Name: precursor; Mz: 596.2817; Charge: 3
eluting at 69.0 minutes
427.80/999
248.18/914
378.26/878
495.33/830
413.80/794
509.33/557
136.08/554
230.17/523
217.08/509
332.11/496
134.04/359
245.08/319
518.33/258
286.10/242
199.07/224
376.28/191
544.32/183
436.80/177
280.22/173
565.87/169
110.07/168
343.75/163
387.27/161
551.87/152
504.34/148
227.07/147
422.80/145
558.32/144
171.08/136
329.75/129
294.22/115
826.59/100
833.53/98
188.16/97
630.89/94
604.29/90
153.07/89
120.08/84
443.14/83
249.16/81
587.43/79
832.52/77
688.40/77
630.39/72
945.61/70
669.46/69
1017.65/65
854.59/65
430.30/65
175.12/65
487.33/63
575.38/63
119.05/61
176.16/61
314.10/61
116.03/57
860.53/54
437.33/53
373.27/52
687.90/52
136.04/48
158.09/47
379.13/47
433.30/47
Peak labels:
134.04: y1 +D
587.43: b1 +[TMT6plex]-K[TMT6plex]
294.22: b1^2
343.75: b2^2 +V
558.32: b5^2 +S[Phospho]VY
116.03: y1-H2O
217.08: y2-H3PO4
332.11: y3-H3PO4
669.46: b2-NH3
378.26: b3-H3PO4^2
854.59: b4-H3PO4
427.80: b4-H3PO4^2
1017.65: b5-H3PO4
509.33: b5-H3PO4^2
565.87: b6-H3PO4^2
630.39: b7-H3PO4^2
687.90: b8-H3PO4^2
227.07: ED-H2O internal
245.08: ED internal
136.08: immonium Y
230.17: cleaved tag
630.89: b7-H3PO4^2 iso1
688.40: b8-H3PO4^2 iso1
Assignment: [TMT6plex]-K[TMT6plex]VS[Phospho]VYLEDT[Phospho]D, 99%
Mods: a TMT 6/10/11-plex tag on the N-terminus, a TMT 6/10/11-plex tag on K1, phosphorylation on S3 and phosphorylation on T9
Molecular formula: C67[13C]8H123N13[15N]2O30P2
Calculated mass: 1785.8245 Da
Share of listed intensity explained: 50%
Backbone bonds with an ion: 4 of 9
Organism: Homo sapiens
Precursor neutral mass: 1785.823 Da

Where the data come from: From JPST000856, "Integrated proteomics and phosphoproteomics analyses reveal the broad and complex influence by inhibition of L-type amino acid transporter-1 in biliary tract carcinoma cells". Sample: Homo sapiens. The sample: strain: KKU-213; material: biliary tract cancer cells; extract: IMAC phosphopeptide enrichment. The peptides come from proteins digested with trypsin. Run on Q Exactive.